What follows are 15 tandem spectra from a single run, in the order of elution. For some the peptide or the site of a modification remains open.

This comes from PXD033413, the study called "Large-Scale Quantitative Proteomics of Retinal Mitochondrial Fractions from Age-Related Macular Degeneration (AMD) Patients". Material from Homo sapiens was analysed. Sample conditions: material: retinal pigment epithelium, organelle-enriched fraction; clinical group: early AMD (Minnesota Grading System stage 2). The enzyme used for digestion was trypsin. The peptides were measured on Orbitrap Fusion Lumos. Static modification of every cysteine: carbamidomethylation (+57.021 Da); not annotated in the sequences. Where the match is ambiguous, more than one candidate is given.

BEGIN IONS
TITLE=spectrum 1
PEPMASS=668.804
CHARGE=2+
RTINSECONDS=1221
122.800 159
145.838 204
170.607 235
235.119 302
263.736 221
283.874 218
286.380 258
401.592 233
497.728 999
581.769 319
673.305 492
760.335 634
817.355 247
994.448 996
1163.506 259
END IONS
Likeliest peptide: SSPAPHSGPCPSR
Reliability: 0.90
Theoretical neutral mass: 1335.5990 Da; Source protein: Proline-rich protein 5 (PRR5, P85299); Neutral mass: 1335.593 Da
Peak annotations:
  673.305 y6
  760.335 y7
  994.448 y9
  497.728 y9++
  581.769 y11++
  235.119 int PH

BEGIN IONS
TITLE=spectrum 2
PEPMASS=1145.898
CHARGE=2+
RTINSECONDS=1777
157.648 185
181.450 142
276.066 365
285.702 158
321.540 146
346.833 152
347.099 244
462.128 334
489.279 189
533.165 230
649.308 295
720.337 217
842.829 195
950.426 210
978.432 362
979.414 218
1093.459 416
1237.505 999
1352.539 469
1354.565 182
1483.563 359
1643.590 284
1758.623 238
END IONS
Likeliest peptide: CDADADCMDGSDEEACGTGVR
Reliability: 0.99
Theoretical neutral mass: 2289.7879 Da; Source protein: Prolow-density lipoprotein receptor-related protein 1 (LRP1, Q07954); Neutral mass: 2289.781 Da
Peak annotations:
  489.279 y5
  649.308 y6
  720.337 y7
  978.432 y9
  1093.459 y10
  1237.505 y12
  1352.539 y13
  1483.563 y14
  1643.590 y15
  1758.623 y16
  276.066 b2
  347.099 b3
  462.128 b4
  533.165 b5

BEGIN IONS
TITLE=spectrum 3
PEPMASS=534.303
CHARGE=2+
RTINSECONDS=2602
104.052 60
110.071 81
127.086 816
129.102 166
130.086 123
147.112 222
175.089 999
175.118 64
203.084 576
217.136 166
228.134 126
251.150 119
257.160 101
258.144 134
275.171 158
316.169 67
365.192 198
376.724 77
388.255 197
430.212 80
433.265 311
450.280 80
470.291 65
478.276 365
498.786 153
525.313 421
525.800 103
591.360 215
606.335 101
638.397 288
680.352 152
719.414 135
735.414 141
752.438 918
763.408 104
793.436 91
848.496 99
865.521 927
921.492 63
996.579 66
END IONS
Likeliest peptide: AMINLHIQK
Reliability: 0.99
Theoretical neutral mass: 1066.5957 Da; Source protein: CDGSH iron-sulfur domain-containing protein 1 (CISD1, Q9NZ45); Neutral mass: 1066.591 Da
Peak annotations:
  147.112 y1
  275.171 y2
  388.255 y3
  525.313 y4
  638.397 y5
  752.438 y6
  376.724 y6++
  865.521 y7
  433.265 y7++
  498.786 y8++
  203.084 b2
  316.169 b3
  430.212 b4
  680.352 b6
  793.436 b7
  921.492 b8
  129.102 y1-H2O
  130.086 y1-NH3
  257.160 y2-H2O
  258.144 y2-NH3
  735.414 y6-NH3
  848.496 y7-NH3
  175.089 a2
  228.134 int IN
  251.150 int LH
  365.192 int NLH
  478.276 int INLH
  104.052 immonium M
  110.071 immonium H

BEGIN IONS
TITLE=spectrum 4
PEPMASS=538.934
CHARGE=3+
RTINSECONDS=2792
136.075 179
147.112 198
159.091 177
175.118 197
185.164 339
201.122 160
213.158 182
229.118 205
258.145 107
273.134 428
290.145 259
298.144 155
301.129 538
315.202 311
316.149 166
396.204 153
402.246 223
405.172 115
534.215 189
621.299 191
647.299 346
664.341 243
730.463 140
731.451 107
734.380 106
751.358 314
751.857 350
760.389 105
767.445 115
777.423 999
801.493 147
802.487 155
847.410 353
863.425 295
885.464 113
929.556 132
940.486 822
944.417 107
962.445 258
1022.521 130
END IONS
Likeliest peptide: IGCYVHDVIQDPAK
Reliability: 0.90
Theoretical neutral mass: 1613.7872 Da; Source protein: Tyrosine-protein phosphatase non-receptor type 13 (PTPN13, Q12923); Neutral mass: 1613.780 Da
Peak annotations:
  147.112 y1
  315.202 y3
  885.464 y8
  1022.521 y9
  751.358 y13++
  944.417 b8
  201.122 y2-NH3
  136.075 immonium Y
  751.857 y13++ iso1

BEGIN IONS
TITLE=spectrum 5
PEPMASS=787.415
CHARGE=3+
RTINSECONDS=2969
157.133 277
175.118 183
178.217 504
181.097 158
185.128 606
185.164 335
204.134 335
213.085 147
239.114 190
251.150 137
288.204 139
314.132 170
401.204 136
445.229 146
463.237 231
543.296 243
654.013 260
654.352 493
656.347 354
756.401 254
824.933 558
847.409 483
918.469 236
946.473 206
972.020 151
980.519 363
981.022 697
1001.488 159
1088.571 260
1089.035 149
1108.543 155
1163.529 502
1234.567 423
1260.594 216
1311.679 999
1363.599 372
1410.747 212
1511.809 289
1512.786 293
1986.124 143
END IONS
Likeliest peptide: IATDPTIHTVPEGRPVNVCVGK
Reliability: 0.90
Theoretical neutral mass: 2359.2318 Da; Source protein: Alpha-1,2-mannosyltransferase ALG9 (ALG9, Q9H6U8); Neutral mass: 2359.223 Da
Peak annotations:
  204.134 y2
  463.237 y4
  543.296 y10++
  1311.679 y12
  656.347 y12++
  1410.747 y13
  1511.809 y14
  756.401 y14++
  824.933 y15++
  980.519 y18++
  1088.571 y20++
  185.128 b2
  401.204 b4
  972.020 y18-NH3++
  157.133 a2
  213.085 int DP
  239.114 int HT
  251.150 int IH
  314.132 int TDP
  981.022 y18++ iso1
Looks chimeric with: IVEAGCVCNDAVIR [z=2] - y1 175.118, y2 288.204, y7 847.409, y8 946.473, y10 1163.529, y11 1234.567, y12 1363.599

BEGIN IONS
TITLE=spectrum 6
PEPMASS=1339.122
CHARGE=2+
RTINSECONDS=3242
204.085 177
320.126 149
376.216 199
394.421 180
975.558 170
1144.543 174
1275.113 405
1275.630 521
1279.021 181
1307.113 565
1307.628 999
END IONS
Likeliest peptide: TM(ox)AAPQDSLRPGEEDEGM(ox)QLLQTK
Reliability: 0.60
Other possibilities: something else, 0.40
Neutral mass: 2676.229 Da
Peak annotations:
  376.216 y3
  1307.628 y11
  320.126 b3

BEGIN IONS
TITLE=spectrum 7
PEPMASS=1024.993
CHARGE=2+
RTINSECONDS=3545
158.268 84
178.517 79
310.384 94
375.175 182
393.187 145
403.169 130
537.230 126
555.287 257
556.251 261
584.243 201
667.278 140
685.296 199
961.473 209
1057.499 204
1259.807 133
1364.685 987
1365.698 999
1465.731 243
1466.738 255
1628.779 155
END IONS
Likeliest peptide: EGPHYTPPIPNYQPPEGR
Reliability: 0.90
Theoretical neutral mass: 2047.9752 Da; Source protein: Large ribosomal subunit protein mL40 (MRPL40, Q9NQ50); Neutral mass: 2047.971 Da
Peak annotations:
  555.287 y5
  1057.499 y9
  1364.685 y12
  1465.731 y13
  584.243 b5
  685.296 b6
  403.169 b4-H2O
  667.278 b6-H2O
  556.251 a5
  1365.698 y12 iso1
  1466.738 y13 iso1

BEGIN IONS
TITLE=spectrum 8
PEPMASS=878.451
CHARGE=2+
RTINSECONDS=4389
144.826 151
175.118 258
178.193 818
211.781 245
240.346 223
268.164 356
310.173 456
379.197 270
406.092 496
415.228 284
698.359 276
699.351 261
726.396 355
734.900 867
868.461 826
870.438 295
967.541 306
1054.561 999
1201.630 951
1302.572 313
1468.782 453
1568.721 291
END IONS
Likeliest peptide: ASEPGLFSVGLHTGEVR
Reliability: 0.90
Theoretical neutral mass: 1754.8951 Da; Neutral mass: 1754.887 Da
Peak annotations:
  175.118 y1
  698.359 y6
  868.461 y8
  967.541 y9
  1054.561 y10
  1201.630 y11
  1468.782 y14
  734.900 y14++
  726.396 y14-NH3++
  870.438 b9-H2O
  268.164 int PGL

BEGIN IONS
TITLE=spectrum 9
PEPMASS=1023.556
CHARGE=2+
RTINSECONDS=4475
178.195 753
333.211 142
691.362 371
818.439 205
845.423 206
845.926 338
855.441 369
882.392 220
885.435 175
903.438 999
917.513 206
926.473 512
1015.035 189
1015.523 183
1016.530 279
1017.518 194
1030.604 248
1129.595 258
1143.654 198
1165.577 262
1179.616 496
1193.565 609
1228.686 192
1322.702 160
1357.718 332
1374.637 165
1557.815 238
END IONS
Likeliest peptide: KVNFTVEVLLPDKASEEK
Reliability: 0.90
Theoretical neutral mass: 2045.1045 Da; Source protein: SEC14-like protein 2 (SEC14L2, O76054); Neutral mass: 2045.097 Da
Peak annotations:
  691.362 y6
  903.438 y8
  1016.530 y9
  1129.595 y10
  1228.686 y11
  1357.718 y12
  1557.815 y14
  818.439 b7
  917.513 b8
  1030.604 b9
  885.435 y8-H2O
  1015.035 parent-NH3++

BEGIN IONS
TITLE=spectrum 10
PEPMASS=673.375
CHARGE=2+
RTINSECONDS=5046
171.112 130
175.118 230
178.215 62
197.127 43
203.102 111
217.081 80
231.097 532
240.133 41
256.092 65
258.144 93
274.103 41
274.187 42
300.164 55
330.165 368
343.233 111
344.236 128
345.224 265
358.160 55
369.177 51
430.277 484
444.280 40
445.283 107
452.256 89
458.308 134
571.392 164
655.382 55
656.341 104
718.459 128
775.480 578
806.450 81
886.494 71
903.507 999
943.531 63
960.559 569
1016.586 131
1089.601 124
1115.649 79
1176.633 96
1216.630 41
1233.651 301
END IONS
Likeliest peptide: TEVLPGQLGYLR
Reliability: 0.90
Theoretical neutral mass: 1344.7402 Da; Source protein: Retinol-binding protein 3 (RBP3, P10745); Neutral mass: 1344.735 Da
Peak annotations:
  175.118 y1
  806.450 y7
  903.507 y8
  452.256 y8++
  1016.586 y9
  1115.649 y10
  231.097 b2
  330.165 b3
  203.102 a2
Looks chimeric with: IGSEGQGFLIAVR [z=2] - b2 171.112, b3 258.144, y2 274.187, y3 345.224, y4 458.308, y5 571.392, y6 718.459, y7 775.480, y9 960.559, y10 1089.601, y11 1176.633, y12 1233.651

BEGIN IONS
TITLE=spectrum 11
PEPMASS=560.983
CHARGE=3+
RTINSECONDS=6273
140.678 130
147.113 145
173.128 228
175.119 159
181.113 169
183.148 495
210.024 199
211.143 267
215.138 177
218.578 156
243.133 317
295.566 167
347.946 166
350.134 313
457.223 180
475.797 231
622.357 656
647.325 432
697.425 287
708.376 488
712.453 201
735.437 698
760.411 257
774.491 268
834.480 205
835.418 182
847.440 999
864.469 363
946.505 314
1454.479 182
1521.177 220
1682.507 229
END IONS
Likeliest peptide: KPPGELLVSLEELEK
Reliability: 0.90
Theoretical neutral mass: 1679.9346 Da; Source protein: Intermembrane lipid transfer protein VPS13A (VPS13A, Q96RL7); Neutral mass: 1679.927 Da
Peak annotations:
  147.113 y1
  647.325 y5
  760.411 y6
  847.440 y7
  946.505 y8
  622.357 b6
  735.437 b7

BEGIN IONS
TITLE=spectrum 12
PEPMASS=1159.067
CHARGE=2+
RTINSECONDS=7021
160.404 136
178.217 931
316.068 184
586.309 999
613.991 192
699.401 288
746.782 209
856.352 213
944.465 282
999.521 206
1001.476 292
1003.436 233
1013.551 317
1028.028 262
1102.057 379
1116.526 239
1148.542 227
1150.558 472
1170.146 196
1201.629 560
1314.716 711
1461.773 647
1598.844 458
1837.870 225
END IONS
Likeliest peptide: DFGPSSQHFLSTSVQLPWQR
Reliability: 0.90
Theoretical neutral mass: 2316.1287 Da; Source protein: Utrophin (UTRN, P46939); Neutral mass: 2316.119 Da
Peak annotations:
  586.309 y4
  699.401 y5
  1013.551 y8
  1201.629 y10
  1314.716 y11
  1461.773 y12
  1598.844 y13
  999.521 y17++
  1028.028 y18++
  856.352 b8
  1003.436 b9
  1116.526 b10
  1150.558 parent-NH3++

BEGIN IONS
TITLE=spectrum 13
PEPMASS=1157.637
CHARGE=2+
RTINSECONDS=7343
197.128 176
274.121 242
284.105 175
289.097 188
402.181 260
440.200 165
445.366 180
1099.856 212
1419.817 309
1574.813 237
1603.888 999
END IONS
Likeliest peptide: LCQPVLPSPACQLVLHQILK
Reliability: 0.60
Other possibilities: something else, 0.40
Neutral mass: 2313.259 Da
Peak annotations:
  1419.817 y12
  1603.888 y14
  274.121 b2
  402.181 b3
  197.128 int PV
  289.097 int CQ

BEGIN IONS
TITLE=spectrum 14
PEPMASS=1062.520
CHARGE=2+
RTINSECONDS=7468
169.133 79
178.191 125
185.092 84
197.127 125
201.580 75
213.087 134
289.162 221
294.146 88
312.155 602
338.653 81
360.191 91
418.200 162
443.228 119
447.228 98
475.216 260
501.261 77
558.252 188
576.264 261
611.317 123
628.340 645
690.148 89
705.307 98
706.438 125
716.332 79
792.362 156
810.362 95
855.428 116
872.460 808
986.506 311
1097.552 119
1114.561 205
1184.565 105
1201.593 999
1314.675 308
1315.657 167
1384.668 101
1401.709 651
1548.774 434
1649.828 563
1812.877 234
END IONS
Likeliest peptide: DPVYTFSISQNPFPIENR
Reliability: 0.99
Theoretical neutral mass: 2123.0324 Da; Source protein: Nuclear protein localization protein 4 homolog (NPLOC4, Q8TAT6); Neutral mass: 2123.025 Da
Peak annotations:
  289.162 y2
  418.200 y3
  628.340 y5
  872.460 y7
  986.506 y8
  1114.561 y9
  1201.593 y10
  1314.675 y11
  1401.709 y12
  1548.774 y13
  1649.828 y14
  1812.877 y15
  213.087 b2
  312.155 b3
  475.216 b4
  576.264 b5
  810.362 b7
  611.317 y5-NH3
  855.428 y7-NH3
  1184.565 y10-NH3
  1384.668 y12-NH3
  294.146 b3-H2O
  558.252 b5-H2O
  792.362 b7-H2O
  185.092 a2
  169.133 int PV-CO
  197.127 int PV
  360.191 int PVY

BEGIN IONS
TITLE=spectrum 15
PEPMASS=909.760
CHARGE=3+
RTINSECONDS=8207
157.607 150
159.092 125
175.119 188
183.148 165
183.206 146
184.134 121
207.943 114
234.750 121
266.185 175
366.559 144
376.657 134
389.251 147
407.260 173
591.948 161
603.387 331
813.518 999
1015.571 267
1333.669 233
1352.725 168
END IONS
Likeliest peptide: (pyro)-QSFPPVCTHNMLDDSSDPILTTIR
Reliability: 0.60
Other possibilities: something else, 0.40
Neutral mass: 2726.258 Da
Peak annotations:
  175.119 y1
  389.251 y3
  603.387 y5
  813.518 y7
  407.260 y7++
  1015.571 y9